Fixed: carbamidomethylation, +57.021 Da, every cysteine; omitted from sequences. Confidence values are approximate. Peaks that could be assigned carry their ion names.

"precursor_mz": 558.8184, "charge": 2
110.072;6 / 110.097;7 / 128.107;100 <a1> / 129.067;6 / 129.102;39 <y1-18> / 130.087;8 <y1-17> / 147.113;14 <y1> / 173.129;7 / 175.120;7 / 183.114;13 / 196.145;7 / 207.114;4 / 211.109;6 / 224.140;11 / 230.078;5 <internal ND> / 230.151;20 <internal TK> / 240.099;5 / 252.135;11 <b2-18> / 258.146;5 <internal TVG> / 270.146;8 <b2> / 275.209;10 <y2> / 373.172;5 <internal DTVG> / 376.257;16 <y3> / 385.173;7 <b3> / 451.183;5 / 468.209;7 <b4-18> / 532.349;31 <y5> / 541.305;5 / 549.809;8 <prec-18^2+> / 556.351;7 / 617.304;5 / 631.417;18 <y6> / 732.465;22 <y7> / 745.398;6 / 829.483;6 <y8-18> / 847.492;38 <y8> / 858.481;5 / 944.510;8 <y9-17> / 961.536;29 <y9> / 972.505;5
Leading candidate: (ac)-LNDTVGVTKK - 80%
Neutral mass: 1115.622 Da

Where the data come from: Derived from Homo sapiens. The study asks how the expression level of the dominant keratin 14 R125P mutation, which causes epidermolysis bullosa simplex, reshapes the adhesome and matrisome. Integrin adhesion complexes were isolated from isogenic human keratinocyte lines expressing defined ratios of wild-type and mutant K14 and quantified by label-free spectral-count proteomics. Conditions of this sample: material: integrin adhesion complexes from keratinocytes; time: 72 h culture; extract: DTBP-crosslinked integrin adhesion complex isolation, in-gel trypsin digestion. Proteolysis: trypsin. Mass spectrometer used: Q Exactive HF.